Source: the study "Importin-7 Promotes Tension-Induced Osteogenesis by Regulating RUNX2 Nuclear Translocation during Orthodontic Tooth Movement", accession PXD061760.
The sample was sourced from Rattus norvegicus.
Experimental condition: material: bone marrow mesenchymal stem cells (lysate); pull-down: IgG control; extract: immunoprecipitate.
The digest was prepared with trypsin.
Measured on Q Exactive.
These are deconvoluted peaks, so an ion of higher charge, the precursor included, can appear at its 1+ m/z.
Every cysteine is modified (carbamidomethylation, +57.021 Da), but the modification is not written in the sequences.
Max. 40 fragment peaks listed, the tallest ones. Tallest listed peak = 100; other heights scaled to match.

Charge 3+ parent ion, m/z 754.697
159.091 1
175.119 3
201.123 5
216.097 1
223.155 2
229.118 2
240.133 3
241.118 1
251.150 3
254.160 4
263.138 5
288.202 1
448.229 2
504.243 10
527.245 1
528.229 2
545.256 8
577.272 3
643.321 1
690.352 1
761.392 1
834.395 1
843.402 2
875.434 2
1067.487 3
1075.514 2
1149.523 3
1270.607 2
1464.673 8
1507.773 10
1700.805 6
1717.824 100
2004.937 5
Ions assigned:
- imm(W), 159.09
- y1, 175.12
- b2-18, 240.13
- b2-17, 241.12
- internal PR, 254.16
- y3, 448.23
- b5-18, 527.25
- b5-17, 528.23
- b5, 545.26
- y4, 577.27
- internal PRPYE, 643.32
- y5, 690.35
- y6, 761.39
- b15-18^2, 834.40
- b15^2, 843.40
- y7, 875.43
- y18^2, 1067.49
- y9, 1075.51
- y12, 1464.67
- y14-17, 1700.81
- y14, 1717.82
- y17, 2004.94
Call: KEATDPRPYEAENAIESWR - 0.99
Modified residues: none
Theoretical neutral mass: 2261.0713 Da
Intensity explained: 79%
Bond coverage: 11 of 18
Protein's organism: Rattus norvegicus
Precursor neutral mass: 2261.069 Da
Stretches of unproven order: A3-D5, P6-R7, P8-E10, A11-E12, S17-W18